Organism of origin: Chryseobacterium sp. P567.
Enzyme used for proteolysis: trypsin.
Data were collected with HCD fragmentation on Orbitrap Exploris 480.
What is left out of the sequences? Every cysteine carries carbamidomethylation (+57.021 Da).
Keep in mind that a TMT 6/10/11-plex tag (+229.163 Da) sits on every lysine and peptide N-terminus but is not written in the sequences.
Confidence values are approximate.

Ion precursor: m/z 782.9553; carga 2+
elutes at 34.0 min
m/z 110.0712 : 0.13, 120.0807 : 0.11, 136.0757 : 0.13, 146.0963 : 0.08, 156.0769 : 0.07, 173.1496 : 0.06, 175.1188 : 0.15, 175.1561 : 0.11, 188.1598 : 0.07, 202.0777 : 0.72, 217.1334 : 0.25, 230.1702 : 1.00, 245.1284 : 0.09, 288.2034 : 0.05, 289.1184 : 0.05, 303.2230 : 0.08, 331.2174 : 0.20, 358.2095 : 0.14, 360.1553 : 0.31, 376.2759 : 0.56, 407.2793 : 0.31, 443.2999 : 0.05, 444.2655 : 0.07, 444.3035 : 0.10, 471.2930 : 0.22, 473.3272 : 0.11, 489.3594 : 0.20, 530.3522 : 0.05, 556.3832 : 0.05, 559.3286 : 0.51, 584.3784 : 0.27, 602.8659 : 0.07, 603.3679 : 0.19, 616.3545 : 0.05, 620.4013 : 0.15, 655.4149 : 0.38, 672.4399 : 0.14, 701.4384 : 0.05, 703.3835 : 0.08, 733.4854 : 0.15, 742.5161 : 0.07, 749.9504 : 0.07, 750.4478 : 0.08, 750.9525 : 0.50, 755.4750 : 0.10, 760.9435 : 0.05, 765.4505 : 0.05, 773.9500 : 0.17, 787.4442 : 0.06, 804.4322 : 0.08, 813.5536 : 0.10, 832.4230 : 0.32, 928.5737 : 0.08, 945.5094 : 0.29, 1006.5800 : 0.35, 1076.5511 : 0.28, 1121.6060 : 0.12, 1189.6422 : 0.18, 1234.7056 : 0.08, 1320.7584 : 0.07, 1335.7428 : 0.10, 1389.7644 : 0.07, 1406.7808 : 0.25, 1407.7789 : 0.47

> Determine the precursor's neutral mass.
That works out to 1563.896 Da: (m/z − 1.00728) × 2.

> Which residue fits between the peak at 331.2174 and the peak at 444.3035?
Difference 113.0861, in line with leucine or isoleucine (L/I) (residue mass 113.0841).

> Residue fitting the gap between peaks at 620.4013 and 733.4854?
A residue mass of 113.0841, that of leucine or isoleucine (L/I), matches the observed gap of 113.0841.

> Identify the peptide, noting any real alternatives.
TLN[Deamidated]GSEIMIK (almost certain, 99%)

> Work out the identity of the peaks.
y1 = 376.28 | y2 = 489.36 | y3 = 620.40 | y4 = 733.49 | y7 = 1006.58 | y8 = 1121.61 | y9 = 1234.71 | b1 = 331.22 | b2 = 444.30 | b3 = 559.33 | b4 = 616.35 | b5 = 703.38 | b6 = 832.42 | b7 = 945.51 | b8 = 1076.55 | b9 = 1189.64 | y3-NH3 = 603.37 | a1 = 303.22 | a6 = 804.43 | parent-H2O 2+ = 773.95 | intact tag = 230.17

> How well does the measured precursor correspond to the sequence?
The m/z should be 782.9547 in theory, so the error is +0.8 ppm.

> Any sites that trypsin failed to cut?
No, none.

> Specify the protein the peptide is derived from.
Phenylalanine--tRNA ligase beta subunit (pheT, A0AAD1DVN0, Chryseobacterium indologenes), residues 310 to 319.

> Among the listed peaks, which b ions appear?
b1, b2, b3, b4, b5, b6, b7, b8 and b9.